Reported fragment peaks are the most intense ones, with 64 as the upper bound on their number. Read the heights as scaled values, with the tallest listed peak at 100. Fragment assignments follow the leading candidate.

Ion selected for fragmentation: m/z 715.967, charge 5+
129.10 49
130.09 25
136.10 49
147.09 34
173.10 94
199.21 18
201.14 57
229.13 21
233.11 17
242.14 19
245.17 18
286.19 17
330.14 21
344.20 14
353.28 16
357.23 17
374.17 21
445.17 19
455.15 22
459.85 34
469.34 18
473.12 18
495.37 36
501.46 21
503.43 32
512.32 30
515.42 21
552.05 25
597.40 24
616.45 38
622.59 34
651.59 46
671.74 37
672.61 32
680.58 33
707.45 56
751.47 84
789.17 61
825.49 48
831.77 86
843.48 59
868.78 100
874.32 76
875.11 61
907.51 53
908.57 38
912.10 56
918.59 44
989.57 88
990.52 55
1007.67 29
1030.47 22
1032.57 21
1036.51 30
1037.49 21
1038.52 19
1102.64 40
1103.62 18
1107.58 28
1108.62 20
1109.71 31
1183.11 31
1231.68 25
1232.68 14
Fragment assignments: 147.09: y(1)+ +K; 374.17: y(3)+ +VK; 918.59: y(7)+; 459.85: y(7)++; 989.57: y(8)+ +A; 495.37: y(8)++; 1102.64: y(9)+ +I; 552.05: y(9)++; 1231.68: y(10)+ +E; 616.45: y(10)++; 680.58: y(11)++ +Q; 751.47: y(18)+++; 789.17: y(19)+++ +I; 831.77: y(20)+++ +Q; 874.32: y(21)+++ +Q; 912.10: y(22)+++ +I; 201.14: b(2)+ +TV; 330.14: b(3)+ +E; 445.17: b(4)+ +D; 843.48: b(8)+; 129.10: y(1)-H2O+; 503.43: y(4)-H2O+; 173.10: a(2)+; 136.10: imm Y; 990.52: y(8)+ iso1; 1103.62: y(9)+ iso1; 1232.68: y(10)+ iso1
Best match: TVEDLDGLIQQIYRDQDLTQEIAMEHFVKK 99%
PTMs: none
Calculated monoisotopic mass: 3574.7977 Da
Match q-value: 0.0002
Protein match: A-kinase anchor protein 8-like (AKAP8L, Q9ULX6)
Location: 449-478
Neutral mass: 3574.799 Da

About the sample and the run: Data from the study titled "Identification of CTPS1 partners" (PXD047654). Sample: Homo sapiens. Sample conditions: strain: HEK293T; material: cells; extract: GFP-Trap immunoprecipitate, on-bead tryptic digest. Digestion: trypsin. Peptides were fragmented with HCD and the spectra were recorded on Orbitrap Fusion. Fragment tolerance: 0.5 m/z.